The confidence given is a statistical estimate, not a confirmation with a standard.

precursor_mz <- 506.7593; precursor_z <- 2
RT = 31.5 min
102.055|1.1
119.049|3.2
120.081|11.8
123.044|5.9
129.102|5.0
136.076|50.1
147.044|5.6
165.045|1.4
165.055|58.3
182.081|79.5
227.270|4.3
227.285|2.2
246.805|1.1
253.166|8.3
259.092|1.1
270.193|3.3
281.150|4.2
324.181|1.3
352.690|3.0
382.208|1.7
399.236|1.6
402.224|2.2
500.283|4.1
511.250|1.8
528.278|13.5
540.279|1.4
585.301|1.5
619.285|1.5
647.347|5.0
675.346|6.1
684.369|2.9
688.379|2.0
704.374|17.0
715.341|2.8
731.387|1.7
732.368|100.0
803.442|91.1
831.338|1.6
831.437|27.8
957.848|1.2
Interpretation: LREEFGVY
Confidence: 99%
Elemental formula: C47H69N11O14 | Calculated monoisotopic mass: 1011.5025 Da | Mass error: +1.5 ppm | Explained intensity: 80% | Bonds covered: 6 of 7 | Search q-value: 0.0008 | Measured neutral mass: 1011.504 Da | Peptide ends: one end was not made by the enzyme
Fragment annotation:
Imm-E	102.055
Imm-F	120.081
Imm-Y	136.076
y1	182.081
b2-17	253.166
internal EE	259.092
b2	270.193
y2	281.150
b3-17	382.208
b3	399.236
a4	500.283
b4-17	511.250
b4	528.278
a5	647.347
b5	675.346
a6	704.374
b6-17	715.341
b6	732.368
a7	803.442
b7	831.437

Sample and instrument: The digestion used trypsin. The technique used to fragment the peptides was HCD.